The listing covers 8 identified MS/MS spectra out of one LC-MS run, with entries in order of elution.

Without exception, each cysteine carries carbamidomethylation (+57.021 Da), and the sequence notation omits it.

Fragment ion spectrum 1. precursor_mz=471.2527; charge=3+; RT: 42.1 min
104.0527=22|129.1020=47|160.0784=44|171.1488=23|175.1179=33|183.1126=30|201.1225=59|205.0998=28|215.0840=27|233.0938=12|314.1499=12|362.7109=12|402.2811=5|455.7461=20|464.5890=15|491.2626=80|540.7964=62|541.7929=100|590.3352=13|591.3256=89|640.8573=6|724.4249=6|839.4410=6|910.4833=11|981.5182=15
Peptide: MTVVAADGQHVKR
Estimated confidence: 99%
Peaks accounted for: 104.0527: immonium M, 175.1179: y1, 183.1126: TV-H2O internal, 201.1225: TV internal, 205.0998: a2, 215.0840: b2-H2O, 233.0938: b2, 314.1499: b3-H2O, 362.7109: y6++, 402.2811: y3, 455.7461: y8++, 491.2626: y9++, 540.7964: y10++, 590.3352: y11++, 640.8573: y12++, 724.4249: y6, 839.4410: y7, 910.4833: y8, 981.5182: y9

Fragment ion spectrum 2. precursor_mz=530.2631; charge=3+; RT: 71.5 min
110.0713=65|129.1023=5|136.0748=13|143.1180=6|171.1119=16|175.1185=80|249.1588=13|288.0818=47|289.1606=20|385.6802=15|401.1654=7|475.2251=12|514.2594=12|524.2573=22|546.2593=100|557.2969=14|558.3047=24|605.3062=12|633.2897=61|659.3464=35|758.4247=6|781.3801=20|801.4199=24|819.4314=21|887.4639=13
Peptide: RVDSFLTHSAEGNR
Estimated confidence: 99%
Peaks accounted for: 110.0713: immonium H, 175.1185: y1, 289.1606: y2, 385.6802: y7++, 475.2251: y4, 524.2573: p-H2O+++, 546.2593: y5, 605.3062: b5, 633.2897: y6, 801.4199: b7-H2O, 819.4314: b7

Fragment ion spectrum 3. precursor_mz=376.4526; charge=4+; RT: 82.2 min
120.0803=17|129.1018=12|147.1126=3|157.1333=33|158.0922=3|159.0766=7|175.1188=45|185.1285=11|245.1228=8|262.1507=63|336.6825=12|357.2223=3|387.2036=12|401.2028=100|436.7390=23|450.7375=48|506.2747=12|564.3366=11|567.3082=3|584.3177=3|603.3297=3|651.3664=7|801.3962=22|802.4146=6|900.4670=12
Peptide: ALAHAHAEVPMLSR
Estimated confidence: 99%
Peaks accounted for: 157.1333: a2, 158.0922: y1-NH3, 175.1188: y1, 185.1285: b2, 245.1228: y2-NH3, 262.1507: y2, 336.6825: b7++, 357.2223: y3-H2O, 401.2028: b8++, 450.7375: b9++, 506.2747: y4, 603.3297: y5, 801.3962: b8, 900.4670: b9

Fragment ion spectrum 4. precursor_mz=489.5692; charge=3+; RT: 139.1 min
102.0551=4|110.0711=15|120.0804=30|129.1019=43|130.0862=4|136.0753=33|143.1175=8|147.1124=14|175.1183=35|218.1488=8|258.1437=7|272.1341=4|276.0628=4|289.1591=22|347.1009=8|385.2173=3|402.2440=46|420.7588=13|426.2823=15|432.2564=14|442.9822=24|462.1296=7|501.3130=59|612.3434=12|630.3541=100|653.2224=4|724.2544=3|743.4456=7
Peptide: VYDCDAIEVLNR
Estimated confidence: 99%
Peaks accounted for: 102.0551: immonium E, 136.0753: immonium Y, 175.1183: y1, 272.1341: y2-NH3, 276.0628: DC internal, 289.1591: y2, 347.1009: CDA internal, 385.2173: y3-NH3, 402.2440: y3, 462.1296: DCDA internal, 501.3130: y4, 612.3434: y5-H2O, 630.3541: y5, 653.2224: b5, 724.2544: b6, 743.4456: y6

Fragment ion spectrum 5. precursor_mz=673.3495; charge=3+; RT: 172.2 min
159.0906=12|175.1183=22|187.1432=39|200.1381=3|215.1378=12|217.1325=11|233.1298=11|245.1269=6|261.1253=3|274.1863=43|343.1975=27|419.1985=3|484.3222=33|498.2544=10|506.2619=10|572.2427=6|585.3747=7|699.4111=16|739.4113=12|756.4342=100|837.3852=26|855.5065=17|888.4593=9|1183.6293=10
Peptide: TLQYPTIADCVGNTPLVR
Estimated confidence: 99%
Peaks accounted for: 175.1183: y1, 187.1432: a2, 215.1378: b2, 274.1863: y2, 343.1975: b3, 484.3222: y4, 498.2544: PTIAD internal, 506.2619: b4, 585.3747: y5, 699.4111: y6, 739.4113: y7-NH3, 756.4342: y7, 855.5065: y8

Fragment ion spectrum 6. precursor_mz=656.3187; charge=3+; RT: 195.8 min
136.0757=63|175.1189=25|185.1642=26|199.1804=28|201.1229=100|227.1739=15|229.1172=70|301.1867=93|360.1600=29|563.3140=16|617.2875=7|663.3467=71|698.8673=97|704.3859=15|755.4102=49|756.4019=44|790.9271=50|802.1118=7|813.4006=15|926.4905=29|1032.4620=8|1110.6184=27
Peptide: DLMVVTLYSEAQNSDPGK
Estimated confidence: 90%
Peaks accounted for: 136.0757: immonium Y, 201.1229: a2, 229.1172: b2, 301.1867: y3, 360.1600: b3, 617.2875: y6, 1032.4620: y10

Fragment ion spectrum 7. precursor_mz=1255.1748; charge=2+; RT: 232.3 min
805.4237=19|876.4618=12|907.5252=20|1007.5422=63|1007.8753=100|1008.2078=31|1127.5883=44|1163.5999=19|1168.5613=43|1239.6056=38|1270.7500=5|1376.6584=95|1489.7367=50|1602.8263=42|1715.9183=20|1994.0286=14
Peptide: AIAPQAEIILLHAYEAPFEASVR
Estimated confidence: 90%
Peaks accounted for: 805.4237: y7, 876.4618: y8, 907.5252: b9, 1127.5883: y20++, 1168.5613: y10, 1239.6056: y11, 1270.7500: b12, 1376.6584: y12, 1489.7367: y13, 1602.8263: y14, 1715.9183: y15

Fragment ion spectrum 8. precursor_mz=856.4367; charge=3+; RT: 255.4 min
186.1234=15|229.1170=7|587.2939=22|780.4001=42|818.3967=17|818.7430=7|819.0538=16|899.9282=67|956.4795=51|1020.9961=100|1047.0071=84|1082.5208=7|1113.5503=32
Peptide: IDLGKEIYYALDEAERDGILDR
Estimated confidence: 90%
Peaks accounted for: 186.1234: GK internal, 229.1170: b2, 587.2939: y10++, 780.4001: y20+++, 818.3967: y14++, 818.7430: y21+++, 899.9282: y15++, 956.4795: y16++, 1020.9961: y17++, 1113.5503: y19++

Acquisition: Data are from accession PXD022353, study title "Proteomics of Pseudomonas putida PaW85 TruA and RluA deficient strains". In terms of species, the sample is from Pseudomonas putida KT2440. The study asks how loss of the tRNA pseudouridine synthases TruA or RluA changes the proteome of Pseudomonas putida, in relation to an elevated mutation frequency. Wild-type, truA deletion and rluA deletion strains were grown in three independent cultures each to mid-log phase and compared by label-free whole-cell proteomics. Digestion protease: trypsin. The instrument used was LTQ Orbitrap XL.